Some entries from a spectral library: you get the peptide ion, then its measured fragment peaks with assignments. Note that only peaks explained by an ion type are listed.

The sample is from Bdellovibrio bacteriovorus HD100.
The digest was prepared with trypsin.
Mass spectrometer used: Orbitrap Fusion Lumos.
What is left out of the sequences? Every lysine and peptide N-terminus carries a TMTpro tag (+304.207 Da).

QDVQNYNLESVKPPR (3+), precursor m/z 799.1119
(305.215,186) <cleaved tag>|(352.198,203) <y3-NH3>|(369.224,1000) <y3>|(433.272,244) <b1>|(494.317,174) <y6^2>|(548.301,894) <b2>
(647.369,525) <b3>|(775.428,445) <b4>|(793.436,693) <p-NH3^3>|(801.523,412) <y4>|(874.987,157) <y12^2>|(889.468,405) <b5>
(924.521,105) <y13^2>|(982.027,132) <y14^2>|(987.625,554) <y6>|(1005.545,165) <b12-NH3^2>|(1014.058,229) <b12^2>|(1052.539,129) <b6>
(1116.669,383) <y7>|(1229.753,229) <y8>|(1343.794,251) <y9>|(1620.901,242) <y11>
Chance of being right: 0.99

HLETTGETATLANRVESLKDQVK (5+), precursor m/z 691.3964
(221.640,186) <b1^2>|(278.182,166) <b2^2>|(342.703,647) <b3^2>|(384.222,341) <b4-H2O^2>|(393.227,252) <b4^2>|(414.278,127) <a1>
(434.745,101) <b5-H2O^2>|(442.273,1000) <b1>|(443.751,72) <b5^2>|(451.320,196) <y1>|(463.257,167) <b6-H2O^2>|(536.783,164) <b7^2>
(555.356,208) <b2>|(578.302,136) <b8-H2O^2>|(665.732,70) <y12^3>|(678.448,135) <y3>|(684.398,324) <b3>|(687.994,127) <p-NH3^5>
(688.196,124) <p-NH3^5 M+1>|(737.111,212) <y14^3>|(737.444,328) <y14^3 M+1>|(760.788,189) <y15^3>|(761.123,318) <y15^3 M+1>|(794.472,303) <y16^3>
(794.806,505) <y16^3 M+1>|(856.492,253) <y18^3>|(856.826,724) <y18^3 M+1>|(890.176,179) <y19^3>|(890.510,347) <y19^3 M+1>|(923.859,150) <y20^3>
(924.192,334) <y20^3 M+1>
Chance of being right: 0.99

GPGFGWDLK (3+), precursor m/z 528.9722
(120.080,519) <imm(F)>|(159.091,497) <imm(W)>|(216.113,83) <int GW-CO>|(244.107,124) <int GW>|(305.214,199) <cleaved tag>|(359.134,96) <int GWD>
(362.235,233) <b1>|(451.319,1000) <y1>|(516.309,426) <b3>|(564.403,432) <y2>|(635.382,234) <a4>|(663.380,345) <b4>
(679.428,283) <y3>|(720.399,753) <b5>|(1021.504,165) <b7>
Chance of being right: 0.99

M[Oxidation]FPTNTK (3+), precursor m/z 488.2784
(120.081,291) <imm(F)>|(276.688,57) <y2^2>|(305.214,300) <cleaved tag>|(451.319,551) <y1>|(452.250,1000) <b1>|(535.319,359) <b2-CH4SO>
(552.367,272) <y2>|(571.323,251) <a2>|(599.318,816) <b2>|(648.399,77) <y3-H2O>|(649.385,152) <y3-NH3>|(666.411,208) <y3>
(750.435,94) <y4-NH3>|(767.454,74) <y4>
Chance of being right: 0.99